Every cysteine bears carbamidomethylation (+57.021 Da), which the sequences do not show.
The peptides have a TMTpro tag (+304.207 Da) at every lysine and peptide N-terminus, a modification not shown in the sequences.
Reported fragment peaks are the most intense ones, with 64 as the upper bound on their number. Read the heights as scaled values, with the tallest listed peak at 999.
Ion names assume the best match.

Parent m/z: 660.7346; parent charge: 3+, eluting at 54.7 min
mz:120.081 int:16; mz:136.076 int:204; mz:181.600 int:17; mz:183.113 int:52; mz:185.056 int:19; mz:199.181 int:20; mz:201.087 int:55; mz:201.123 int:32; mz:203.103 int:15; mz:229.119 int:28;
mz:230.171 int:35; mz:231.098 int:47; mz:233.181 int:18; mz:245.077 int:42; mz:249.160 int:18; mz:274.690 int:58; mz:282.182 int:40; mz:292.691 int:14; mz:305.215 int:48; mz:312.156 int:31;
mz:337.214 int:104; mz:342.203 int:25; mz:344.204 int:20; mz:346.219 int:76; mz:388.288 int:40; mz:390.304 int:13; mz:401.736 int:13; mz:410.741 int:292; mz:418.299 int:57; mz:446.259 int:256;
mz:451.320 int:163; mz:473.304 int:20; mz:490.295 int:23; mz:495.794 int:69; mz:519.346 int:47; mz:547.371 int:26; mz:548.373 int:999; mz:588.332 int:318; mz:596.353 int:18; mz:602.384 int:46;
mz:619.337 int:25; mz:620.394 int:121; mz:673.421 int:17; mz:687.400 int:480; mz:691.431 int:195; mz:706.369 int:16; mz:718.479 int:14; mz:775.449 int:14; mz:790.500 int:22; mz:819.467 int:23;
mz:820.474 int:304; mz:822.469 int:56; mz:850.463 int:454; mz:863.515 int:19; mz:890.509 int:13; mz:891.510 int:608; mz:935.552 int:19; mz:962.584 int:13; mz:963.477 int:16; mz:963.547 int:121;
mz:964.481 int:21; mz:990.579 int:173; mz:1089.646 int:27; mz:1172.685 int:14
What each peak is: VT-H2O internal (183.113), AE internal (201.087), VT internal (201.123), TT internal (203.103), TE internal (231.098), y2 2+ (274.690), tag ion (305.215), a1 (390.304), b1 (418.299), y1 (451.320), b2 (519.346), y2 (548.373), b3-H2O (602.384), b3 (620.394), b4-H2O (673.421), b4 (691.431), y4 (790.500), b5 (820.474), a6 (863.515), b6 (891.510), a7 (962.584), b7 (990.579), b8 (1089.646), b9-H2O (1172.685)
First choice: LTTAEAVVTEIPK - confident
Formula: C77[13C]14H156N16[15N]4O27
Explained intensity: 51%
Backbone bonds with an ion: 11 of 12
Order not shown by the fragments: E10-I11

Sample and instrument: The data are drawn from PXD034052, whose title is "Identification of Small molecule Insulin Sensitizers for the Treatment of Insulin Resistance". Sample species: Mus musculus. Recorded for this sample: multiplex: pooled TMTpro-16plex channels of mixed experimental conditions. Protease: trypsin. Note that the data were acquired on Orbitrap Eclipse with HCD fragmentation.